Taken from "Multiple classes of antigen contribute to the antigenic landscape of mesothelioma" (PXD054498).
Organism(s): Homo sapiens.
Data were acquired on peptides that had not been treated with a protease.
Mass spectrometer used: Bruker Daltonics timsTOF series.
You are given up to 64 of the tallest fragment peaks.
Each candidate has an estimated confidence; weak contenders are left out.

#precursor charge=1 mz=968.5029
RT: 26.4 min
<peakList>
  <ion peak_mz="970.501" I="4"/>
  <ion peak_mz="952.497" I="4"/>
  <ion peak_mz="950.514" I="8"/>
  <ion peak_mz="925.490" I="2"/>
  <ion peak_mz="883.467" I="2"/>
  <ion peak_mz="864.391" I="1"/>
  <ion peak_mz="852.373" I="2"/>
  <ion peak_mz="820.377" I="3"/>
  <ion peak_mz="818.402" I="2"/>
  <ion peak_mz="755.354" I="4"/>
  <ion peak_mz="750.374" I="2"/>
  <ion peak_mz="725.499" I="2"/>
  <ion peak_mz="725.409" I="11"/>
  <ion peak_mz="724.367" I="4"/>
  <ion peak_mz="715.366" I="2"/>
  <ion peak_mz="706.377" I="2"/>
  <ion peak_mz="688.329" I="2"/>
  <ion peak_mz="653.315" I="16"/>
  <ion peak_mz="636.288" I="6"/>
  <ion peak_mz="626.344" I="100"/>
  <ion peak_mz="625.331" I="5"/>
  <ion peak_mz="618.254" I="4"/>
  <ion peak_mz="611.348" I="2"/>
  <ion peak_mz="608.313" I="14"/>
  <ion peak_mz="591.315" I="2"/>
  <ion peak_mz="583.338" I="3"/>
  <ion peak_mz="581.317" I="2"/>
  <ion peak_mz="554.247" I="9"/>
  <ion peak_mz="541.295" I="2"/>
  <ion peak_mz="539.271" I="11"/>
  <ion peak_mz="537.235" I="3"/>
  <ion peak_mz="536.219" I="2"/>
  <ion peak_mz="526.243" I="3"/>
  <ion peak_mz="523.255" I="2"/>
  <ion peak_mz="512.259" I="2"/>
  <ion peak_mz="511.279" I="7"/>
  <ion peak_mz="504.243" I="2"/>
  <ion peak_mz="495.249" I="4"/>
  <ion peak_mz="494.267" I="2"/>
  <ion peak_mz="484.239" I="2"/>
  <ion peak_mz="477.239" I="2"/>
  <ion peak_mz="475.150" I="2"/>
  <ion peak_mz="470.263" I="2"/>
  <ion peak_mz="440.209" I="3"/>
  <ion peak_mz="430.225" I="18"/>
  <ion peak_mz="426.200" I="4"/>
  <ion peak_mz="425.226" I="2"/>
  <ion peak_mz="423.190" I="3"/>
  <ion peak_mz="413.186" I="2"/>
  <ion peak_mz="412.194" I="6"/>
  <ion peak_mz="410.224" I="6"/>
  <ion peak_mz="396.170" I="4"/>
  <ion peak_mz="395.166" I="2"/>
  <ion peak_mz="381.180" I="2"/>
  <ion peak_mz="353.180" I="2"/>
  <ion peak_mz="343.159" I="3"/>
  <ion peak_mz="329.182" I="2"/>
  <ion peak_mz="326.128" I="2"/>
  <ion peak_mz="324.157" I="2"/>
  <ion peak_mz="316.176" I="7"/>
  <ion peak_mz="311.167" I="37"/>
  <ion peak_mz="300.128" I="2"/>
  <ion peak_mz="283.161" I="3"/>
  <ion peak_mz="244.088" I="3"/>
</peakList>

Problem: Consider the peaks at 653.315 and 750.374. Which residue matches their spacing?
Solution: A residue mass of 97.053, that of proline (P), matches the observed gap of 97.059.

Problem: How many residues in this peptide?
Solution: Number of residues: 9.

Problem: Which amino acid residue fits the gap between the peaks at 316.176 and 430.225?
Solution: Gap: 114.049 | Match: asparagine (N) | Residue mass: 114.043

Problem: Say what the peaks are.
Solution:
316.176 y3
430.225 y4
626.344 y6
725.409 y7
244.088 b2
343.159 b3
440.209 b4
539.271 b5
653.315 b6
750.374 b7
413.186 y4-NH3
511.279 y5-H2O
512.259 y5-NH3
423.190 b4-NH3
636.288 b6-NH3
820.377 b8-NH3
625.331 a6
311.167 internal-PVN
495.249 internal-PVNPS

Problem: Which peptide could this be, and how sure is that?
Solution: DQVPVNPSL - 99%

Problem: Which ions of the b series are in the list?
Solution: b2, b3, b4, b5, b6 and b7.

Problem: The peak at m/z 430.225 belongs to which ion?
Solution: m/z 430.225 corresponds to y4, i.e. the last 4 residues (NPSL), charge 1+.

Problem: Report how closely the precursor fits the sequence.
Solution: The m/z should be 968.5047 in theory, so the error is -1.9 ppm.

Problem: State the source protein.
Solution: Spindlin-1 (SPIN1, Q9Y657), residues 78 to 86 (not unique: other genes encoding it, 1).